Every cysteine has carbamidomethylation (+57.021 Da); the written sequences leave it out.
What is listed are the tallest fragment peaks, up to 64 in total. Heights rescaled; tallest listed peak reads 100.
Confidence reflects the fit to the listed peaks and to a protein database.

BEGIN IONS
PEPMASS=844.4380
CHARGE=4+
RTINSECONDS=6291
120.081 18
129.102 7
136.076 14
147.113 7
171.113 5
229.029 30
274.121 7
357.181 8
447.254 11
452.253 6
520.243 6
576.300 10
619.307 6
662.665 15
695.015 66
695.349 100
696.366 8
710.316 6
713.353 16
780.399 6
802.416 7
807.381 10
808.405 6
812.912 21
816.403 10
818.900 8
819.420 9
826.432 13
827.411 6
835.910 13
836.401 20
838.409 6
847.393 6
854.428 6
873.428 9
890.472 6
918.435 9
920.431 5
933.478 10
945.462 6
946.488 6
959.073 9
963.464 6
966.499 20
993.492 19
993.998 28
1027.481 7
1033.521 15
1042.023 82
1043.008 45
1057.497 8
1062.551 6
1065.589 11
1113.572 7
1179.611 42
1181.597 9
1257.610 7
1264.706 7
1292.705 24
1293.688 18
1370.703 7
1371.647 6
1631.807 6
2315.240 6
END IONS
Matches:
  DVAPHVSLFVGGLPPGLSPEEYSSLLHEAGATK [0.90]
Molecular formula: C153H236N38O48
Mass error: +1.0 ppm
Bonds covered: 15 of 32
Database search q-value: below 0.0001
Source protein: Diacylglycerol kinase theta (DGKQ, P52824)
Residues: 494-526
Measured neutral mass: 3373.723 Da
Order not fixed by the main ion series: D1-H5, V6-S7, P15-S18, P19-Y22, S23-L25, A29-T32
Explained peaks:
- y7-H2O, 695.349
- y20^2+, 1042.023
- y20^3+, 695.015
- b12, 1179.611
- y19^2+ isotope, 993.998
- b13, 1292.705
- b9, 966.499
- y19^2+, 993.492
- imm F, 120.081
- y7, 713.353
- y20-NH3^2+, 1033.521
- y19^3+, 662.665
- imm Y, 136.076
- y8, 826.432
- y5, 447.254
- b10, 1065.589
- y15-H2O^2+, 807.381
- y6, 576.300
- y15^2+, 816.403
- b8, 819.420
- y7^2+, 357.181
- y1-H2O, 129.102
- y11, 1113.572
- y1, 147.113
- a13, 1264.706
- y15, 1631.807
- b5, 520.243
- y26^3+, 890.472
- int(PPGLS), 452.253
- int(VA), 171.113

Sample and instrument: The origin of the sample is Homo sapiens. Peptides were produced with trypsin as the protease. Fragment spectra were generated by HCD and measured on Orbitrap Eclipse.